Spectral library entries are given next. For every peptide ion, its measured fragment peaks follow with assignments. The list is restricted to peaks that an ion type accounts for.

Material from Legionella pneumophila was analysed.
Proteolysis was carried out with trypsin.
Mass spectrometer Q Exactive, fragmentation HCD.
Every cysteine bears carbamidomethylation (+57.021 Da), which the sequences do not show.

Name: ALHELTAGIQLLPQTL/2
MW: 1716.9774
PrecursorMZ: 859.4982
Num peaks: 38
101.071 7 imm Q
110.072 6 imm H
132.102 4 y1
198.124 10 int. PQ-28
215.139 7 y2-18
226.119 94 int. PQ
230.114 4 int. QT
233.150 8 y2
242.150 3 int. IQ
299.171 5 int. GIQ
309.156 7 int. PQT-18
322.188 4 b3
327.166 37 int. PQT
343.198 9 y3-18
344.182 3 y3-17
361.208 6 y3
440.251 32 y4-18
441.235 13 y4-17
451.230 11 b4
453.756 4 b9^2
458.261 100 y4
517.786 6 b10^2
564.315 13 b5
571.346 10 y5
574.327 3 b11^2
647.352 6 b6-18
665.363 13 b6
718.389 15 b7-18
736.400 11 b7
775.410 3 b8-18
793.421 28 b8
878.510 6 a9
906.505 32 b9
1034.564 30 b10
1147.648 38 b11
1232.735 3 a12
1242.720 4 b12-18
1260.733 43 b12
ID confidence: near certain, 99%

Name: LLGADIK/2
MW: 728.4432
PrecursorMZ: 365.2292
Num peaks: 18
129.102 23 y1-18
130.086 9 y1-17
147.113 31 y1
199.181 100 a2
227.175 13 b2
242.150 5 int. LGA
242.186 6 y2-18
244.093 21 int. GAD
260.197 59 y2
355.234 1 b4
357.177 30 int. LGAD
375.224 11 y3
442.266 3 a5
470.262 5 b5
485.272 29 y5-18
486.256 35 y5-17
503.283 45 y5
616.367 40 y6
ID confidence: very likely, 95%